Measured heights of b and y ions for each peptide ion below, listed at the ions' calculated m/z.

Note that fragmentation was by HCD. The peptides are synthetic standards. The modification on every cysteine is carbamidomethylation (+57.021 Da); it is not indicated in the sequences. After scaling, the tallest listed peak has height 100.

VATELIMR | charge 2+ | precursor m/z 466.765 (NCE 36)
171.113 50 (b2), 175.119 71 (y1), 272.160 6 (b3), 306.159 25 (y2), 419.243 47 (y3),
532.328 89 (y4), 661.370 47 (y5), 762.418 100 (y6), 833.455 53 (y7)

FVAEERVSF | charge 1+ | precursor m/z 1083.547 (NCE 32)
247.144 18 (b2), 318.181 15 (b3), 447.224 10 (b4), 508.288 27 (y4), 576.266 6 (b5),
637.330 63 (y5), 732.367 41 (b6), 766.373 5 (y6), 831.436 7 (b7), 837.410 5 (y7),
918.468 15 (b8), 936.479 100 (y8)

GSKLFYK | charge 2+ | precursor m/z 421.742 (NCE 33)
145.061 12 (b2), 147.113 100 (y1), 273.156 10 (b3), 310.176 89 (y2), 349.715 15 (y5++),
386.240 29 (b4), 393.231 19 (y6++), 457.245 55 (y3), 533.308 21 (b5), 570.329 84 (y4),
696.372 5 (b6), 698.424 25 (y5), 785.456 2 (y6)

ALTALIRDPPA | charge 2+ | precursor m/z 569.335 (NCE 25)
185.128 58 (b2), 187.108 46 (y2), 284.160 85 (y3), 286.176 44 (b3), 357.213 38 (b4),
391.232 13 (y7++), 399.187 25 (y4), 426.751 4 (y8++), 427.758 4 (b8++), 470.297 34 (b5),
476.285 10 (b9++), 477.274 45 (y9++), 524.811 14 (b10++), 533.816 4 (y10++), 555.289 54 (y5),
583.381 7 (b6), 668.373 100 (y6), 739.482 26 (b7), 781.457 64 (y7), 852.494 42 (y8),
854.509 50 (b8), 951.562 18 (b9), 953.541 66 (y9)

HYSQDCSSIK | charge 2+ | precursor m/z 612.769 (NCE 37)
147.113 56 (y1), 260.197 14 (y2), 301.130 100 (b2), 316.127 11 (b5++), 347.229 17 (y3),
434.261 24 (y4), 516.220 10 (b4), 594.292 33 (y5), 631.247 38 (b5), 709.319 20 (y6),
791.278 10 (b6), 837.377 9 (y7), 878.310 15 (b7), 924.409 79 (y8), 965.342 20 (b8),
1087.472 55 (y9)

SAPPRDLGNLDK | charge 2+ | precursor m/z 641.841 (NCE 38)
147.113 80 (y1), 159.076 28 (b2), 262.140 86 (y2), 375.224 20 (y3), 489.267 2 (y4),
509.283 6 (b5), 514.280 10 (y9++), 546.288 6 (y5), 562.807 100 (y10++), 598.325 8 (y11++),
624.310 26 (b6), 659.372 10 (y6), 737.394 6 (b7), 774.399 2 (y7), 794.416 16 (b8),
908.458 86 (b9), 930.500 2 (y8), 1021.543 12 (b10), 1027.553 32 (y9), 1124.606 38 (y10),
1136.569 56 (b11)

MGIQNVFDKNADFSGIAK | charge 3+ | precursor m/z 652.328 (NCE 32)
147.113 75 (y1), 189.069 75 (b2), 218.150 90 (y2), 302.153 34 (b3), 331.234 14 (y3),
388.255 22 (y4), 430.212 13 (b4), 475.287 44 (y5), 517.260 8 (b9++), 525.783 36 (y10++),
544.255 7 (b5), 583.296 22 (y11++), 622.356 75 (y6), 643.323 27 (b6), 656.830 46 (y12++),
706.364 29 (y13++), 737.383 62 (y7), 763.386 98 (y14++), 790.392 11 (b7), 808.420 58 (y8),
827.415 62 (y15++), 883.957 28 (y16++), 904.935 10 (b17++), 905.419 20 (b8), 912.468 100 (y17++),
922.463 77 (y9), 1050.558 35 (y10), 1147.556 8 (b10), 1165.585 33 (y11), 1312.653 45 (y12),
1411.722 10 (y13), 1525.765 7 (y14)